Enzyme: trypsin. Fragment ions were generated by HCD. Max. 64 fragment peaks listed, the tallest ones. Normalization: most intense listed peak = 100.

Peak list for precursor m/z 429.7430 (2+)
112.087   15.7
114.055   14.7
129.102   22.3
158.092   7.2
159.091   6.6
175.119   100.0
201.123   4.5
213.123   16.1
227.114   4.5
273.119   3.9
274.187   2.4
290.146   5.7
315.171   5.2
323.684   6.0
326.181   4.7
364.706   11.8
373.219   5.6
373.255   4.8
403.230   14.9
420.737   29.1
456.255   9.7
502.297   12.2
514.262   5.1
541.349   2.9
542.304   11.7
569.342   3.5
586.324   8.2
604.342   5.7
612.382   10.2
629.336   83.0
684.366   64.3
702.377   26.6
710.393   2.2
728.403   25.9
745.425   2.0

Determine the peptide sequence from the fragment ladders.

From precursor m/z 429.7430 and charge 2+, the neutral mass comes to 857.471 Da.

The y series goes from the C-terminus, and its starting value is water plus a proton (19.018):
y1 175.119: +156.101 = R
y2 290.146: +115.027 = D
y3 403.230: +113.084 = L/I
y? 745.425: +342.195 = perhaps R + W (order unknown)
End of the y ladder to MH+: 113.05 = A with the terminal +42.01

Starting from a proton (1.007), the b series reads from the N-terminus:
b1 114.055: +113.048 = A with the terminal +42.01
b2 213.123: +99.068 = V
b4 456.255: +243.132 = perhaps D + K, or R + S (order unknown)
b5 569.342: +113.087 = L/I
b6 684.366: +115.024 = D
From the end of the b ladder to the whole peptide (MH+, less water): 156.10 = R

These singly charged ions give only part of the sequence: (+42.01)-AV(243.132 Da)LDR. Any L could be I.

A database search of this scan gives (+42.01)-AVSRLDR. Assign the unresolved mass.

243.132 = SR (calculated 243.133)
The peptide's calculated mass is 857.472 Da.

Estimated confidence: secure, 99%
Peak assignments: {"immonium R-NH3": 112.087, "b1": 114.055, "y1-NH3": 158.092, "y1": 175.119, "b2": 213.123, "y2-NH3": 273.119, "y2": 290.146, "y5-NH3 2+": 315.171, "y5 2+": 323.684, "y6-NH3 2+": 364.706, "y6 2+": 373.219, "y3": 403.230, "p-H2O 2+": 420.737, "b4": 456.255, "a5": 541.349, "y4-NH3": 542.304, "b5": 569.342, "y5-NH3": 629.336, "b6": 684.366, "y6-NH3": 728.403, "y6": 745.425}